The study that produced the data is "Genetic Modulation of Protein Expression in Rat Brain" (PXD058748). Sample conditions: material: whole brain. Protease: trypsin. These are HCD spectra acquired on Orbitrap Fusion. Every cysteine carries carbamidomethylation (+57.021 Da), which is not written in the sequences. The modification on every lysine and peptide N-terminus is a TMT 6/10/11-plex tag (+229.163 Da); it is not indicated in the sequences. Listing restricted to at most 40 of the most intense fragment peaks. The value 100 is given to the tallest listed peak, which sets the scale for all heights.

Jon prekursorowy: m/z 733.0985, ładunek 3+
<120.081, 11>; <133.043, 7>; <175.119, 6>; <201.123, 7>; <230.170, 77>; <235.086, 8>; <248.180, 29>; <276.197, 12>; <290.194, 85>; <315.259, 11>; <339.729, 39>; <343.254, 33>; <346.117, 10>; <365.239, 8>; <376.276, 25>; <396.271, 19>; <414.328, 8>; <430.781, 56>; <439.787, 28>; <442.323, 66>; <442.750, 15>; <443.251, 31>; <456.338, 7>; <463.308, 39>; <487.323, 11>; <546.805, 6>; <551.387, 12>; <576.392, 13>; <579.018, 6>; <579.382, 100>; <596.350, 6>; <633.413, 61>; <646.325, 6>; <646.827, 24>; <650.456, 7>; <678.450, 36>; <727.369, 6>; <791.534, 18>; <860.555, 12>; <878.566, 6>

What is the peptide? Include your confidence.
{"LVHVLSLCGQEVGLSK": 0.99}

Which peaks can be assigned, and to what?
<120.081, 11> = none; <133.043, 7> = imm(C(cam)); <175.119, 6> = none; <201.123, 7> = int. LS; <230.170, 77> = cleaved tag; <235.086, 8> = none; <248.180, 29> = none; <276.197, 12> = none; <290.194, 85> = b3^2; <315.259, 11> = a1; <339.729, 39> = b4^2; <343.254, 33> = b1; <346.117, 10> = int. CGQ; <365.239, 8> = none; <376.276, 25> = y1; <396.271, 19> = b5^2; <414.328, 8> = a2; <430.781, 56> = b6-H2O^2; <439.787, 28> = b6^2; <442.323, 66> = b2; <442.750, 15> = none; <443.251, 31> = none; <456.338, 7> = none; <463.308, 39> = y2; <487.323, 11> = b7-H2O^2; <546.805, 6> = none; <551.387, 12> = a3; <576.392, 13> = y3; <579.018, 6> = none; <579.382, 100> = b3; <596.350, 6> = none; <633.413, 61> = y4; <646.325, 6> = none; <646.827, 24> = none; <650.456, 7> = a4; <678.450, 36> = b4; <727.369, 6> = none; <791.534, 18> = b5; <860.555, 12> = b6-H2O; <878.566, 6> = b6

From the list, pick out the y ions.
y1, y2, y3 and y4.

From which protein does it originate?
FRY microtubule binding protein (Fry, A0A096MKB4), residues 2441 to 2456; the same sequence is also encoded elsewhere (other genes: 1).

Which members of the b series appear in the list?
b1, b2, b3, b4, b5 and b6.